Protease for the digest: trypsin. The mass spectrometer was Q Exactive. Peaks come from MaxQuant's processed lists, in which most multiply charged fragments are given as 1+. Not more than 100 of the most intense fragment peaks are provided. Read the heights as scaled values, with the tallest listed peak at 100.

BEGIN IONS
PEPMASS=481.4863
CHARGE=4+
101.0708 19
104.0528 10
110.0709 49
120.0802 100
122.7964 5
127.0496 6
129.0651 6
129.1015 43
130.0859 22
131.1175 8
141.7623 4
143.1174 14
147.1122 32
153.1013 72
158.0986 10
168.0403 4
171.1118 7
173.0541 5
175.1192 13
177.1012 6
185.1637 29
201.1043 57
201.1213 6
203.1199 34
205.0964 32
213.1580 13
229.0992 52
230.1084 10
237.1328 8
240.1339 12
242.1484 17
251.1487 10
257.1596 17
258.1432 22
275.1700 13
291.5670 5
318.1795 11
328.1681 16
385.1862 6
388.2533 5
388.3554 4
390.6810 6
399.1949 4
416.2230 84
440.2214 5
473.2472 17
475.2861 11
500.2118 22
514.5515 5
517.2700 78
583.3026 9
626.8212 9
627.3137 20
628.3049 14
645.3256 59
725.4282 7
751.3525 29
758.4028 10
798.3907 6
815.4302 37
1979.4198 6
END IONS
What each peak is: 101.0708 is immonium Q; 104.0528 is immonium M; 110.0709 is immonium H; 129.1015 is y1-H2O; 130.0859 is y1-NH3; 147.1122 is y1; 201.1043 is a2; 229.0992 is b2; 257.1596 is y2-H2O; 258.1432 is y2-NH3; 275.1700 is y2; 328.1681 is b3; 385.1862 is b4; 388.2533 is y3; 475.2861 is y4; 500.2118 is b5; 583.3026 is y10 2+; 626.8212 is y11 2+; 725.4282 is y6; 798.3907 is y15 2+
Top candidate: PMVGDNGSGM(ox)HVHLSIQK (90%); else PMVGDNGSGMH(ox)VHLSIQK (5%)
The site of the modification is ambiguous.
PTMs: oxidation on M10
Elemental formula: C80H131N25O26S2
Calculated mass: 1921.9139 Da
Mass error: +1.2 ppm
Backbone bonds with an ion: 11 of 17
Measured neutral mass: 1921.916 Da